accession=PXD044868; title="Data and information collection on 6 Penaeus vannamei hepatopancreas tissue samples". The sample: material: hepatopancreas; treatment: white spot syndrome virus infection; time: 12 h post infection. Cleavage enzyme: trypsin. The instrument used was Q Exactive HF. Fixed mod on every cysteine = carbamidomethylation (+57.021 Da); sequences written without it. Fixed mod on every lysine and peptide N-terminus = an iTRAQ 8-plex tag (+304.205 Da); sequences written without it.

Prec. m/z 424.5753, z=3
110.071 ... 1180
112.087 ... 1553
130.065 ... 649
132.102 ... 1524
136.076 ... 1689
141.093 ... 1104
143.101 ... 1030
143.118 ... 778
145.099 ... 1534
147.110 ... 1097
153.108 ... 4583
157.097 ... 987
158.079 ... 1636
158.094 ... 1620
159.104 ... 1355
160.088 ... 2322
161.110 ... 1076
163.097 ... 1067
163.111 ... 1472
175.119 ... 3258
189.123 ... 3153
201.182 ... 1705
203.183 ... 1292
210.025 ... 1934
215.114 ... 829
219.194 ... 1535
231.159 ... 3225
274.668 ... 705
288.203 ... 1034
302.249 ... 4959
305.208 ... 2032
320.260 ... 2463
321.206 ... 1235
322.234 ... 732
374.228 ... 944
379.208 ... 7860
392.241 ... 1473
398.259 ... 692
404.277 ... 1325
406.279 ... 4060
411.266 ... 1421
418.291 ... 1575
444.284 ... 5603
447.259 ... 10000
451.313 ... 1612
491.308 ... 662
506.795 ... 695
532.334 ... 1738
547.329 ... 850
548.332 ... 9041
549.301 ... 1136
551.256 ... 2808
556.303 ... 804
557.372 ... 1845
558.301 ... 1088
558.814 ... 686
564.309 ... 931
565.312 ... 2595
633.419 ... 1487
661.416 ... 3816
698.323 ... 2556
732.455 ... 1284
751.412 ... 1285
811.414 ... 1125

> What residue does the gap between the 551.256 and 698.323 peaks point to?
The gap amounts to 147.067; the matching residue is phenylalanine (F) at residue mass 147.068.

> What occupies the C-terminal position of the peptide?
The residue is arginine (R).

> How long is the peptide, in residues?
Its length is 8 residues.

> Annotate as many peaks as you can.
112.087 R-NH3 immonium | 158.094 y1-NH3 | 175.119 y1 | 215.114 y2-NH3 | 231.159 b1++ | 379.208 y3 | 447.259 b5++ | 549.301 b7++ | 551.256 y5 | 557.372 b2-NH3 | 698.323 y6 | 811.414 y7

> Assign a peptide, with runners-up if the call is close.
RIFGDFGR [0.99]

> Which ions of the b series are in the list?
b1, b5 and b7.

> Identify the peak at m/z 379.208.
The signal at m/z 379.208 corresponds to y3, namely the last 3 residues (FGR), charge 1+.

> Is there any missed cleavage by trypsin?
Total missed: 1 (after R1).

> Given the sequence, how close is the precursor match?
theoretical_mz=424.5769; error=-3.8 ppm.